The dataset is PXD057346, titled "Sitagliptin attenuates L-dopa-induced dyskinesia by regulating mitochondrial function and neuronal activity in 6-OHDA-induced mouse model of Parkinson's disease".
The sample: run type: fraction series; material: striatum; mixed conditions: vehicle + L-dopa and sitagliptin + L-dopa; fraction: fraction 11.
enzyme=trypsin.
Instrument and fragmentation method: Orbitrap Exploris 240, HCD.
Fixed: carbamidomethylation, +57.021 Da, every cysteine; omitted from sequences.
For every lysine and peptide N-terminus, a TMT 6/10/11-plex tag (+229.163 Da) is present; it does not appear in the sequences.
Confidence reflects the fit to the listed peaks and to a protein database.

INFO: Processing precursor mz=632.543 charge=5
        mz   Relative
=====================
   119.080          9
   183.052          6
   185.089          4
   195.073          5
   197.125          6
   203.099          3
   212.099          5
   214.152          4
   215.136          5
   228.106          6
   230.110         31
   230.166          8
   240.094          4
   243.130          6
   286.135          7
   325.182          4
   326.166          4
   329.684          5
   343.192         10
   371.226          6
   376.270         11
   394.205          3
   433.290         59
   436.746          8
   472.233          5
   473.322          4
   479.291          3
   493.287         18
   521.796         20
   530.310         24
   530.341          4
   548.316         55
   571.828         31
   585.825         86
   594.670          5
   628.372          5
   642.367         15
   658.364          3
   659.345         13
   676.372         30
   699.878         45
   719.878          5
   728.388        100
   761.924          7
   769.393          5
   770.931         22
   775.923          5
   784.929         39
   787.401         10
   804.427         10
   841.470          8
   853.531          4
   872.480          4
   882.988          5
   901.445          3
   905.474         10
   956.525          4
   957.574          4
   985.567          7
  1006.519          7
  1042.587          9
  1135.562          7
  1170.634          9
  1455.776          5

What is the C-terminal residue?
Lysine, K.

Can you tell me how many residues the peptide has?
24 residues.

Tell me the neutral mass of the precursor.
M = (m/z − 1.00728) × 5 = 3157.679 Da.

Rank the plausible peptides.
RVQQMIGQIDGLITQLETTQQDGK, probability 99%

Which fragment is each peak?
376.27: y1; 433.29: y2; 548.32: y3; 676.37: y4; 804.43: y5; 905.47: y6; 1006.52: y7; 1135.56: y8; 371.23: b4^2; 872.48: b5; 436.75: b5^2; 985.57: b6; 493.29: b6^2; 1042.59: b7; 521.80: b7^2; 1170.63: b8; 585.83: b8^2; 642.37: b9^2; 699.88: b10^2; 1455.78: b11; 728.39: b11^2; 784.93: b12^2; 841.47: b13^2; 530.31: y3-18; 658.36: y4-18; 659.35: y4-17; 329.68: y4-18^2; 787.40: y5-17; 394.21: y5-17^2; 719.88: b11-17^2; 775.92: b12-18^2; 882.99: b14-18^2; 957.57: a6; 185.09: internal-TT-18; 197.13: internal-IT-18; 203.10: internal-TT; 212.10: internal-TQ-18; 215.14: internal-IT; 230.11: internal-TQ; 243.13: internal-LE; 286.14: internal-IDG; 325.18: internal-ITQ-18; 343.19: internal-ITQ; 472.23: internal-TQLE; 230.17: cleaved tag

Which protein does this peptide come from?
Mitochondrial proton/calcium exchanger protein (Letm1, Q9Z2I0), residues 610 to 633.